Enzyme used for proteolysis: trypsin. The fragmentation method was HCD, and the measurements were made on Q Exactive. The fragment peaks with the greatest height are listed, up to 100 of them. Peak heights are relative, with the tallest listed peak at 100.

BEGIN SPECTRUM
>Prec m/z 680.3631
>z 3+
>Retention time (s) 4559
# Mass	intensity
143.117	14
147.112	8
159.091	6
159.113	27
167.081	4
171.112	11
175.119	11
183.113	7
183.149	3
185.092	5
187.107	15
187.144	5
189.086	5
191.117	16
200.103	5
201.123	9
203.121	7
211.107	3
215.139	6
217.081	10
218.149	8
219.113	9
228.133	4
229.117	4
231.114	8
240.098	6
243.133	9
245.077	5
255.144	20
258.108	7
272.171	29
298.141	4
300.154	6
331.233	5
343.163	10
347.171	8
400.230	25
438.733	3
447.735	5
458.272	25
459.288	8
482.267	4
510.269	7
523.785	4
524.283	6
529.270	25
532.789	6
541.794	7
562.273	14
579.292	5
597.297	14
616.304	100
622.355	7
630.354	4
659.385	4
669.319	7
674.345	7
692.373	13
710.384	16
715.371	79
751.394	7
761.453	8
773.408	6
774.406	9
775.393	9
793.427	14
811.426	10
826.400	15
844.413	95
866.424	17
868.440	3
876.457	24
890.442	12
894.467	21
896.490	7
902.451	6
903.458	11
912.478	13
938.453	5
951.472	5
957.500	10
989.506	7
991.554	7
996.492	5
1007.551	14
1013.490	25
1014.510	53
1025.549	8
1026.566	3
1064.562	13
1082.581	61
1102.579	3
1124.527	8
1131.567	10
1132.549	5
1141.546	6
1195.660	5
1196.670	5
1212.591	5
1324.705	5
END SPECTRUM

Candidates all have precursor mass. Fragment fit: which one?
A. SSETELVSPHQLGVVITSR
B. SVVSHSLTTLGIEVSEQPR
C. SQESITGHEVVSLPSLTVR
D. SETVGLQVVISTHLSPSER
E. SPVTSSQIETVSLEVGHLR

B
The b and y ion matches total 1 for A, 20 for B, 1 for C, 6 for D and 4 for E.

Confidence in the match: secure, 99%
Labelled peaks: 616.304 is y5 | 844.413 is y7 | 715.371 is y6 | 1082.581 is b11 | 1014.510 is y9 | 272.171 is y2 | 159.113 is a2 | 529.270 is y4 | 400.230 is y3 | 894.467 is b9-H2O | 255.144 is y2-NH3 | 710.384 is b7 | 187.107 is b2 | 826.400 is y7-H2O | 143.117 is int. LG-CO | 1007.551 is b10-H2O | 793.427 is b8-H2O | 597.297 is b6 | 692.373 is b7-H2O | 912.478 is b9 | 1064.562 is b11-H2O | 171.112 is int. LG | 175.119 is y1 | 217.081 is int. SE | 957.500 is y8 | 811.426 is b8 | 201.123 is int. SL | 243.133 is int. IE | 1025.549 is b10 | 183.113 is int. SL-H2O | 510.269 is b5 | 258.108 is int. EQ | 541.794 is b11++ | 300.154 is int. GIE | 240.098 is int. EQ-H2O | 215.139 is int. LT | 532.789 is b11-H2O++ | 189.086 is int. SE-CO | 187.144 is int. LT-CO | 1196.670 is b12 iso1 | 1324.705 is b13 | 1195.660 is b12 | 447.735 is b9-H2O++ | 579.292 is b6-H2O | 229.117 is int. EV | 482.267 is a5 | 868.440 is y16-H2O++ | 211.107 is int. EV-H2O